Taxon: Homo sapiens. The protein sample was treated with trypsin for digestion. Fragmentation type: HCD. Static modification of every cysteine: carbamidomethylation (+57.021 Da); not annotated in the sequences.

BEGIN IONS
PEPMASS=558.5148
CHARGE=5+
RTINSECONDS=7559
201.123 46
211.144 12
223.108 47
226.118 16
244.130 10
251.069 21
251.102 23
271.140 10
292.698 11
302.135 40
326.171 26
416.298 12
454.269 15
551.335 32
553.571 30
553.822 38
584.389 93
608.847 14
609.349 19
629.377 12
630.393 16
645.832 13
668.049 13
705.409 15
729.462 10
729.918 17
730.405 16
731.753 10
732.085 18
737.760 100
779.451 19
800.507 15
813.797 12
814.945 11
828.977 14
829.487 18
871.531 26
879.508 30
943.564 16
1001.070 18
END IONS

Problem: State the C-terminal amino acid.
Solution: Arginine [R].

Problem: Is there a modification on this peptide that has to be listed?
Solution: No, there is none to report.

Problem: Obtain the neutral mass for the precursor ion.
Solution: 2787.538 Da [(m/z − 1.00728) × 5].

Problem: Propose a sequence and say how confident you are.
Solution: YSVDIPLDKTVVNKDVFRDPALKR (firm, 99%)

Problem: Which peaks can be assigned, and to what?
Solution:
mz,ion
201.123,int. TV
211.144,int. IP
223.108,a2
244.130,int. DK
251.102,b2
292.698,y5 2+
302.135,int. SVD
326.171,int. DIP
416.298,y3
454.269,int. PLDK
551.335,y9 2+
584.389,y5
608.847,y10 2+
609.349,y10 2+ isotope
629.377,y16 3+
705.409,y18 3+
729.918,y12 2+
737.760,y19 3+
779.451,y13 2+
813.797,y21 3+
828.977,y14 2+
879.508,y15 2+
943.564,y16 2+
1001.070,y17 2+

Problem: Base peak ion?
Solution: The peak at m/z 737.760 is y19 3+: the last 19 residues (PLDKTVVNKDVFRDPALKR), charge 3+.

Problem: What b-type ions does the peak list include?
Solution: b2.

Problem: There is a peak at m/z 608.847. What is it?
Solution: m/z 608.847: y10 2+, the last 10 residues (DVFRDPALKR), charge 2+.